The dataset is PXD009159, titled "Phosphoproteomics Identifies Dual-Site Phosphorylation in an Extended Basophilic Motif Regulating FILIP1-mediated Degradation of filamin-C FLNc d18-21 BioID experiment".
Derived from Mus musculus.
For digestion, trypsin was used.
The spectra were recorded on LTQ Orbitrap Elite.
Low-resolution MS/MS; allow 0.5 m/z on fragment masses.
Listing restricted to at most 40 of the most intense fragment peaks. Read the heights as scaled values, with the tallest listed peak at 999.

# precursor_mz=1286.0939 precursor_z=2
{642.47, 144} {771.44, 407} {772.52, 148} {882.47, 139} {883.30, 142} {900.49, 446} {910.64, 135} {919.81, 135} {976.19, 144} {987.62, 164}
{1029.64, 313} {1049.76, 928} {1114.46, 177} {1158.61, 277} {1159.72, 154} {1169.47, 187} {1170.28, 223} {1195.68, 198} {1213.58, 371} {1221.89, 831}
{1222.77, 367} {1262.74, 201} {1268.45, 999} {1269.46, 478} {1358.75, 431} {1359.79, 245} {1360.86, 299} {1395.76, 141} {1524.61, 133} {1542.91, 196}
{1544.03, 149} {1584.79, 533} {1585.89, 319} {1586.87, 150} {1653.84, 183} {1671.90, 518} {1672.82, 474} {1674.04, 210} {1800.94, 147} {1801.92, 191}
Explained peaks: [(642.47, "y5"), (771.44, "y6"), (772.52, "y6 iso1"), (882.47, "b7-H2O or y7-H2O"), (900.49, "y7 or b7"), (910.64, "y15-H2O^2"), (919.81, "y15^2"), (976.19, "y16^2"), (987.62, "b8"), (1029.64, "y8"), (1049.76, "y17^2"), (1114.46, "y18^2"), (1158.61, "y9"), (1159.72, "y9 iso1"), (1195.68, "b10-H2O"), (1213.58, "b10"), (1221.89, "y20^2"), (1358.75, "y11"), (1359.79, "y11 iso1"), (1395.76, "b12-H2O"), (1524.61, "b13-H2O"), (1542.91, "b13"), (1544.03, "b13 iso1"), (1584.79, "y13"), (1585.89, "y13 iso1"), (1653.84, "b14-H2O or y14-H2O"), (1671.90, "y14"), (1672.82, "y14 iso1"), (1800.94, "b15"), (1801.92, "b15 iso1")]
Possible identities: {"ESQEFLR[Label:13C(6)15N(4)]SPEAEEEEEQVMVR[Label:13C(6)15N(4)]": "99%"}
Modified residues: a heavy SILAC label on R7 and a heavy SILAC label on R21
Formula: C94[13C]12H167N21[15N]8O42S
Precursor error: +0.9 ppm
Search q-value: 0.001
Protein: Nestin (Nes, Q6P5H2)
Taxon: Mus musculus